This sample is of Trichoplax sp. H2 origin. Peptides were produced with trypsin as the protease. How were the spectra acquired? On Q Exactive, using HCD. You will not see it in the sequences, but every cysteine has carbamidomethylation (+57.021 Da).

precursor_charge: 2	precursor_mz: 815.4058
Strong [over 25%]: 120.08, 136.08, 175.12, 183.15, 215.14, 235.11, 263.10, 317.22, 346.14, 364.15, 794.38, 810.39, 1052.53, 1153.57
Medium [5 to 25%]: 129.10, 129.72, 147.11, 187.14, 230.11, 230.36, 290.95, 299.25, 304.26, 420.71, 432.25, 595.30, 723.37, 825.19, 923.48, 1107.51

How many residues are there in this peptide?
Residue count: 14.

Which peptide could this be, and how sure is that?
DFTLTELSQYDGIK (almost certain)

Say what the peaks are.
120.08: immonium F | 129.10: y1-H2O+ | 136.08: immonium Y | 147.11: y1+ | 187.14: int. TL-CO | 215.14: int. TL | 235.11: a2+ | 263.10: b2+ | 317.22: y3+ | 346.14: b3-H2O+ | 364.15: b3+ | 432.25: y4+ | 595.30: y5+ | 723.37: y6+ | 810.39: y7+ | 923.48: y8+ | 1052.53: y9+ | 1153.57: y10+

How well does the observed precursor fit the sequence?
Against the calculated m/z of 815.4040, the error is +2.3 ppm.